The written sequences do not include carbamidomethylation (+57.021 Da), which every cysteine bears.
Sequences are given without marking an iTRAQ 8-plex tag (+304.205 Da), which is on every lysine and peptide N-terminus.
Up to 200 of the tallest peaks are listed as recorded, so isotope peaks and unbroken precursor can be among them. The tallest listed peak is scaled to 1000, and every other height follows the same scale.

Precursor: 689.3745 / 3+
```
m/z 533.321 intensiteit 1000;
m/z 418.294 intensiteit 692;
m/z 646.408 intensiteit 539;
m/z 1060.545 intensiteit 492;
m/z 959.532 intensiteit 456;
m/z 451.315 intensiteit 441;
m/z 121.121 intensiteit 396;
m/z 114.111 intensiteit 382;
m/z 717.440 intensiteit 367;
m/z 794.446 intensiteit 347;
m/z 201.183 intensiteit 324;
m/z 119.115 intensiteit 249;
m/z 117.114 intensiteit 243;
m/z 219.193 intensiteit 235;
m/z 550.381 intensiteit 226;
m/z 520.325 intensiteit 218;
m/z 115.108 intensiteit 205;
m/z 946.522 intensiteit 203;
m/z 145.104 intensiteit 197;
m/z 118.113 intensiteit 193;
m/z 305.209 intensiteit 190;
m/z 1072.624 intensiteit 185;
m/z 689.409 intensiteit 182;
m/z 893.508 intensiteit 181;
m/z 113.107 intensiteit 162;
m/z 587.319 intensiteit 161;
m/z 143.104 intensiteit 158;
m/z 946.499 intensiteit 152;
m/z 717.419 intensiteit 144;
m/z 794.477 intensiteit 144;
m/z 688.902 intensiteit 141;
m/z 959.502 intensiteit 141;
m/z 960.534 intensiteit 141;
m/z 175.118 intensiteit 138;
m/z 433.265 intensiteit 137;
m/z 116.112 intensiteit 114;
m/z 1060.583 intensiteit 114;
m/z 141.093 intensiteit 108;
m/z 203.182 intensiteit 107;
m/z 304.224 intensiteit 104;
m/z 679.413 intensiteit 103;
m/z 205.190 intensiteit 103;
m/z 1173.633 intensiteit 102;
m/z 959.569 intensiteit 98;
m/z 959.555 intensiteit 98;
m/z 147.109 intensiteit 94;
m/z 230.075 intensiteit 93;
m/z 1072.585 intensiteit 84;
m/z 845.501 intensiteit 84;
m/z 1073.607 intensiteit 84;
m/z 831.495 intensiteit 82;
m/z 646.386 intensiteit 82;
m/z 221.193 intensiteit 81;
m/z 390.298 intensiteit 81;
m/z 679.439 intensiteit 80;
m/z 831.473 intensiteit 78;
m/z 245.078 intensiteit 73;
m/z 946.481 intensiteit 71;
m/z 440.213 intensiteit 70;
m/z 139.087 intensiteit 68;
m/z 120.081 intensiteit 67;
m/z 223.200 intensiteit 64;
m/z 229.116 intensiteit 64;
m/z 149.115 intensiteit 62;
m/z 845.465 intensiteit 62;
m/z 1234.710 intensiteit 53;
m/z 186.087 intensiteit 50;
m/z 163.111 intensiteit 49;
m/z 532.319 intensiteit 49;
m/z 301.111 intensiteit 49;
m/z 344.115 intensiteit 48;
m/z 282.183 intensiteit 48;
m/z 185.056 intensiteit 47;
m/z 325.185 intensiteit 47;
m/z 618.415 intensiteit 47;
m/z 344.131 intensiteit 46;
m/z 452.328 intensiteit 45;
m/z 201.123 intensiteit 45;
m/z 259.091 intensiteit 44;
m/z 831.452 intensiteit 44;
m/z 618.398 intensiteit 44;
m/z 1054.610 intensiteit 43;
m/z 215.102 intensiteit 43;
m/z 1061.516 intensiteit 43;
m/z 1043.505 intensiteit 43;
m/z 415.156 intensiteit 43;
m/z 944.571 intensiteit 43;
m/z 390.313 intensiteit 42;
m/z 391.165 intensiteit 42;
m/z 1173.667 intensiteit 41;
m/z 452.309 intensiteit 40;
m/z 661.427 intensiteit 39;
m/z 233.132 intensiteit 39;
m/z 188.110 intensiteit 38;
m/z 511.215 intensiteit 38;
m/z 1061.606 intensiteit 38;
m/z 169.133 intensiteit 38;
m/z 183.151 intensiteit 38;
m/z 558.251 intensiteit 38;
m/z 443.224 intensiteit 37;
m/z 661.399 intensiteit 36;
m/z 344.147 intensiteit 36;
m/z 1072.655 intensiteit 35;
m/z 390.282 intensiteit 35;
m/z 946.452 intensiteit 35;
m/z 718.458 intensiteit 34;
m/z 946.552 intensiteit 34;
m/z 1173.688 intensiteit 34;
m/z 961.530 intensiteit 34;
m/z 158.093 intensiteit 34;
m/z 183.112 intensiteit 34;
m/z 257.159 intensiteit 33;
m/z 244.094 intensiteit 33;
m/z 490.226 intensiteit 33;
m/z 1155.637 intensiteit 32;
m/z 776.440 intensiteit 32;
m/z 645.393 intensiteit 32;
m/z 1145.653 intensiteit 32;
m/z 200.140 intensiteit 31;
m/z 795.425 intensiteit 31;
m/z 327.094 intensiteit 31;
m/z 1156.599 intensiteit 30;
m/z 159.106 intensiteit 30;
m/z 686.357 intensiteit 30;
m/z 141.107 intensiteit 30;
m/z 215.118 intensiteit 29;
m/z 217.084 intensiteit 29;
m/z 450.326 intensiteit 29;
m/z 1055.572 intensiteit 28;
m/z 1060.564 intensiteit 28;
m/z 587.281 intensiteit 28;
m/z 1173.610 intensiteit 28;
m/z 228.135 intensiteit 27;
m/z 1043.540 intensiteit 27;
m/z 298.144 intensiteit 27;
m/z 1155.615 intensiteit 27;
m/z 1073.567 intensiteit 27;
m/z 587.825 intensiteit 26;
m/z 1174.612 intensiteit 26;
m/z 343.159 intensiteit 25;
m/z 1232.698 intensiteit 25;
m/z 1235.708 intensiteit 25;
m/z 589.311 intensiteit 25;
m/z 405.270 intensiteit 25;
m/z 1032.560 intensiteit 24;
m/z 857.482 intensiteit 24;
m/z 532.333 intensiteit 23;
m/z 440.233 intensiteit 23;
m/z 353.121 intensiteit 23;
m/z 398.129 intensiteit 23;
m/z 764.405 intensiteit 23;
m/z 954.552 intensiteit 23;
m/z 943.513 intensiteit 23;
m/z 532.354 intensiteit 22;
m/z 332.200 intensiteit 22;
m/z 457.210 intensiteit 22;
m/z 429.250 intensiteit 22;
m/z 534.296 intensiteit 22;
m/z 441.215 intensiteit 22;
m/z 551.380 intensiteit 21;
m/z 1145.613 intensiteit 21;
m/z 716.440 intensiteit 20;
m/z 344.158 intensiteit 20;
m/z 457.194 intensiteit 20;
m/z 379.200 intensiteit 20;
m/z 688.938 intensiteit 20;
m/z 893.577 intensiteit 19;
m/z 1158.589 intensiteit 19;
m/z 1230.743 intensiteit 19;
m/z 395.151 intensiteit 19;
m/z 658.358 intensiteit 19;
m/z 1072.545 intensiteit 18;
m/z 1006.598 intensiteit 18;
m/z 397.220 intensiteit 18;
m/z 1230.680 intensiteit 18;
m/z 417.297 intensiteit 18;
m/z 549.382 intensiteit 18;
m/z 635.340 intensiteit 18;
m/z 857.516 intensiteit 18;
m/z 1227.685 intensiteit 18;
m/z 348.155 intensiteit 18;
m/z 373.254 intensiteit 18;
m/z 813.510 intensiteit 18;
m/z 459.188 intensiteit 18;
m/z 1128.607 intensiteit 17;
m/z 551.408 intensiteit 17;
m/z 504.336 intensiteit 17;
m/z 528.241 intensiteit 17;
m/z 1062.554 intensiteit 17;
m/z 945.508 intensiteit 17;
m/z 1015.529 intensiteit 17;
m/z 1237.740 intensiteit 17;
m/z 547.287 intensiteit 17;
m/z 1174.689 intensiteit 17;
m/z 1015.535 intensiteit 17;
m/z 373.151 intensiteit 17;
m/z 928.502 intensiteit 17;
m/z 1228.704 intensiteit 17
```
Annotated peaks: y1 +K = 451.315, y2 +V = 550.381, y3 +E = 679.439, y4 +D = 794.446, y5 +V = 893.508, y6 +L = 1006.598, b1 +I = 418.294, b2 +D = 533.321, b3 +I = 646.408, b4 +A = 717.440, b5 +N = 831.495, b6 +D = 946.522, b7 +N = 1060.545, b8 +L = 1173.633, y3-H2O = 661.427, y4-H2O = 776.440, b6-H2O = 928.502, b7-NH3 = 1043.540, b8-H2O = 1155.615, b8-NH3 = 1156.599, a1 = 390.298, a3 = 618.415, a7 = 1032.560, int(AN-CO) = 158.093, int(AN) = 186.087, int(DI-CO) = 201.123, int(VD) = 215.102, int(DI) = 229.116, int(ND) = 230.075, int(AND) = 301.111, int(DNL) = 343.159, int(NDN) = 344.115, int(ANDN) = 415.156, whole tag = 305.209, reporter ion = 113.107, reporter ion = 114.111, reporter ion = 115.108, reporter ion = 116.112, reporter ion = 117.114, reporter ion = 118.113, reporter ion = 119.115, reporter ion = 121.121, y2 iso1 = 551.380
Possible sequences: {"IDIANDNLVDEVK": "very high, 99%"}
Modified residues: only the fixed ones
Chemical formula: C76[13C]14H152N22[15N]2O30
Calculated mass: 2065.1517 Da
Error: -24.2 ppm
Explained intensity: 48%
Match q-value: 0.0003
Neutral mass: 2065.102 Da
Order not shown by the fragments: none

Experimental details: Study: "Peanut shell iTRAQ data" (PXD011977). The origin of the sample is Arachis hypogaea. Conditions of this sample: run type: fraction series; material: shell; extract: high-pH reversed-phase peptide fraction; itraq channels: mixed treatment conditions. Digested with trypsin. The spectra were recorded on TripleTOF 5600.